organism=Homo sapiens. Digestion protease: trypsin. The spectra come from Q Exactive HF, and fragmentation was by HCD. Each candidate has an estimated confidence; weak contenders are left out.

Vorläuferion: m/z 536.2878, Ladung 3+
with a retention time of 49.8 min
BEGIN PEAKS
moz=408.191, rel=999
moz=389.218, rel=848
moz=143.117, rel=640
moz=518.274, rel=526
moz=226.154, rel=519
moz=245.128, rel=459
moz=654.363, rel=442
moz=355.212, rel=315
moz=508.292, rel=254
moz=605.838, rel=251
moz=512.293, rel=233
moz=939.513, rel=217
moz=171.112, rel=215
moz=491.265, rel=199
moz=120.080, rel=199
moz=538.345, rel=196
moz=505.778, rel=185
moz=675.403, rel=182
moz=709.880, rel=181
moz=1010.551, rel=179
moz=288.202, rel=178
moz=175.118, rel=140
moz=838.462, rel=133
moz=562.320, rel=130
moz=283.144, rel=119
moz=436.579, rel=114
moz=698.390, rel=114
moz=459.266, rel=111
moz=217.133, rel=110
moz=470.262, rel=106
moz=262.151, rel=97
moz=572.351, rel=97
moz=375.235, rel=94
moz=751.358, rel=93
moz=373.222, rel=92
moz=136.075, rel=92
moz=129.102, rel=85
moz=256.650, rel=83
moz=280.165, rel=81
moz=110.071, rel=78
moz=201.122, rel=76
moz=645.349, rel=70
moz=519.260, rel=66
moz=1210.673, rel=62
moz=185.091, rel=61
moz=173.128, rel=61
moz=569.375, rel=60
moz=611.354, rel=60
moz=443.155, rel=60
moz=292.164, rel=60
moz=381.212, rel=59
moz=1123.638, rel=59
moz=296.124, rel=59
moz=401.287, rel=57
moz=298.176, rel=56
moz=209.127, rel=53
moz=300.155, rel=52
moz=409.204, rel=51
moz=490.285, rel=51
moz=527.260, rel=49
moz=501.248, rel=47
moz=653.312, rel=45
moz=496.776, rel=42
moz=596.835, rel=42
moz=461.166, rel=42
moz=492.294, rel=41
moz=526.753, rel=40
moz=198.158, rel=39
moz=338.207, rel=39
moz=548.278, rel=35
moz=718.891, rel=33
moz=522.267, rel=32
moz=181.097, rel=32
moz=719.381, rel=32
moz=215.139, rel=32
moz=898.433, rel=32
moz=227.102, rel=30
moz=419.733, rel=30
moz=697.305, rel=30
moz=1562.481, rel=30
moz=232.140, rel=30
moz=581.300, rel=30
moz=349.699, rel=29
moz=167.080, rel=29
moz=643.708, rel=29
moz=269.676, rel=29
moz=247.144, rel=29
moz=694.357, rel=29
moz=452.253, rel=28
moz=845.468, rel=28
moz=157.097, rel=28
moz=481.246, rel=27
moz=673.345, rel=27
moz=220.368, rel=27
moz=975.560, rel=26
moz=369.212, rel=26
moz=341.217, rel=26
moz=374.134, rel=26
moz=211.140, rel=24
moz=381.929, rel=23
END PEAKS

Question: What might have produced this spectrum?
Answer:
1. GIEPSLATYHHIIR (prob. 0.90)

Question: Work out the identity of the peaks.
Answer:
110.071,imm H
136.075,imm Y
143.117,a2
171.112,b2
175.118,y1
269.676,y4^2
280.165,int PSL-H2O
288.202,y2
298.176,int PSL
300.155,b3
338.207,y5^2
369.212,int PSLA
401.287,y3
419.733,y6^2
436.579,y11^3
470.262,y7^2
496.776,y8-H2O^2
505.778,y8^2
538.345,y4
562.320,y9^2
596.835,y10-H2O^2
605.838,y10^2
645.349,y11-H2O^2
654.363,y11^2
675.403,y5
709.880,y12-H2O^2
718.891,y12^2
838.462,y6
939.513,y7
1010.551,y8
1123.638,y9
1210.673,y10